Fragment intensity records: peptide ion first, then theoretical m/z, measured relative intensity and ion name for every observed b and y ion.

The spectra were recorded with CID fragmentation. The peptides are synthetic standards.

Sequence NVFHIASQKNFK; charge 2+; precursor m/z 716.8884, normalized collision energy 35
214.119 (int. 30)(b2) 294.181 (int. 60)(y2)
341.687 (int. 30)(b6^2) 361.187 (int. 89)(b3)
376.208 (int. 15)(y6^2) 385.203 (int. 15)(b7^2)
408.224 (int. 164)(y3) 411.727 (int. 30)(y7^2)
449.233 (int. 15)(b8^2) 468.269 (int. 30)(y8^2)
498.246 (int. 343)(b4) 513.280 (int. 60)(b9^2)
536.319 (int. 283)(y4) 536.799 (int. 239)(y9^2)
570.301 (int. 179)(b10^2) 610.333 (int. 984)(y10^2)
611.330 (int. 567)(b5) 643.836 (int. 283)(b11^2)
659.867 (int. 149)(y11^2) 664.378 (int. 149)(y5)
682.367 (int. 328)(b6) 751.410 (int. 373)(y6)
769.399 (int. 89)(b7) 822.447 (int. 999)(y7)
897.458 (int. 149)(b8) 935.531 (int. 597)(y8)
1025.553 (int. 194)(b9) 1072.590 (int. 432)(y9)
1139.596 (int. 45)(b10) 1219.658 (int. 164)(y10)
1286.664 (int. 75)(b11)

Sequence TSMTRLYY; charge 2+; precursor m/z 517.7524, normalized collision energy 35
182.081 (int. 519)(y1) 189.087 (int. 140)(b2)
320.127 (int. 20)(b3) 345.145 (int. 270)(y2)
345.684 (int. 80)(b6^2) 421.175 (int. 30)(b4)
423.713 (int. 170)(y6^2) 427.215 (int. 999)(b7^2)
458.229 (int. 60)(y3) 467.229 (int. 30)(y7^2)
577.276 (int. 120)(b5) 614.330 (int. 90)(y4)
690.360 (int. 370)(b6) 715.377 (int. 290)(y5)
846.418 (int. 509)(y6) 853.424 (int. 909)(b7)
933.450 (int. 40)(y7)

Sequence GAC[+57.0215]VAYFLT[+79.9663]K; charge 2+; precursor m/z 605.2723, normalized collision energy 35
289.096 (int. 330)(b3) 328.127 (int. 130)(y2)
388.165 (int. 210)(b4) 411.694 (int. 10)(y6^2)
441.211 (int. 110)(y3) 459.202 (int. 400)(b5)
461.228 (int. 30)(y7^2) 541.243 (int. 999)(y8^2)
576.762 (int. 160)(y9^2) 588.279 (int. 599)(y4)
622.265 (int. 320)(b6) 751.343 (int. 769)(y5)
769.334 (int. 110)(b7) 822.380 (int. 949)(y6)
882.418 (int. 190)(b8) 921.448 (int. 460)(y7)
1063.432 (int. 30)(b9) 1081.479 (int. 50)(y8)

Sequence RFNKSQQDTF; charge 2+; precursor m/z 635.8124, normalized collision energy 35
267.134 (int. 60)(y2) 304.177 (int. 30)(b2)
381.206 (int. 20)(b6^2) 382.161 (int. 10)(y3)
418.220 (int. 180)(b3) 427.206 (int. 20)(y7^2)
445.236 (int. 90)(b7^2) 502.749 (int. 999)(b8^2)
510.219 (int. 60)(y4) 546.315 (int. 390)(b4)
553.273 (int. 390)(b9^2) 725.310 (int. 60)(y6)
761.405 (int. 240)(b6) 853.405 (int. 40)(y7)
889.464 (int. 120)(b7) 967.448 (int. 20)(y8)
1004.491 (int. 140)(b8) 1114.516 (int. 20)(y9)

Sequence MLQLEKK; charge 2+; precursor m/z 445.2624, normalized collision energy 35
147.113 (int. 175)(y1) 245.132 (int. 175)(b2)
259.171 (int. 37)(y4^2) 275.208 (int. 475)(y2)
323.200 (int. 125)(y5^2) 372.210 (int. 62)(b6^2)
373.190 (int. 275)(b3) 379.742 (int. 225)(y6^2)
404.250 (int. 150)(y3) 486.274 (int. 250)(b4)
517.334 (int. 350)(y4) 615.317 (int. 350)(b5)
645.393 (int. 999)(y5) 743.412 (int. 112)(b6)
758.477 (int. 225)(y6)

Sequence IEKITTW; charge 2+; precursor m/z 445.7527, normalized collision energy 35
205.097 (int. 310)(y1) 242.660 (int. 20)(b4^2)
243.134 (int. 350)(b2) 306.145 (int. 150)(y2)
343.708 (int. 20)(b6^2) 371.229 (int. 80)(b3)
389.211 (int. 20)(y6^2) 407.193 (int. 40)(y3)
484.313 (int. 80)(b4) 520.277 (int. 40)(y4)
585.361 (int. 100)(b5) 648.372 (int. 999)(y5)
686.408 (int. 410)(b6) 777.414 (int. 310)(y6)

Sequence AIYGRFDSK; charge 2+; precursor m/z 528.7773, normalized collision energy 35
185.128 (int. 30)(b2) 234.145 (int. 490)(y2)
436.717 (int. 230)(y7^2) 493.259 (int. 50)(y8^2)
496.240 (int. 20)(y4) 561.314 (int. 10)(b5)
709.363 (int. 100)(y6) 823.410 (int. 999)(b7)
872.426 (int. 250)(y7) 910.442 (int. 50)(b8)

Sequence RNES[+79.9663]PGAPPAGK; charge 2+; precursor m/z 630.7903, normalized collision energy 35
204.134 (int. 10)(y2) 271.151 (int. 20)(b2)
372.224 (int. 40)(y4) 396.655 (int. 10)(b7^2)
400.194 (int. 40)(b3) 469.277 (int. 999)(y5)
540.314 (int. 30)(y6) 552.740 (int. 20)(y11^2)
567.192 (int. 30)(b4) 597.336 (int. 30)(y7)
694.388 (int. 649)(y8) 721.266 (int. 20)(b6)
792.304 (int. 370)(b7) 861.387 (int. 20)(y9)
889.356 (int. 10)(b8) 1057.446 (int. 30)(b10)
1114.468 (int. 10)(b11)

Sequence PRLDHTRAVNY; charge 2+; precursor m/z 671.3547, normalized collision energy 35
254.161 (int. 60)(b2) 296.124 (int. 20)(y2)
367.245 (int. 20)(b3) 395.193 (int. 10)(y3)
430.722 (int. 40)(y7^2) 438.744 (int. 60)(b7^2)
466.230 (int. 30)(y4) 474.262 (int. 20)(b8^2)
482.272 (int. 869)(b4) 523.796 (int. 60)(b9^2)
544.778 (int. 20)(y9^2) 580.818 (int. 220)(b10^2)
619.331 (int. 40)(b5) 622.331 (int. 40)(y5)
723.378 (int. 30)(y6) 860.437 (int. 999)(y7)
975.464 (int. 50)(y8) 1088.548 (int. 80)(y9)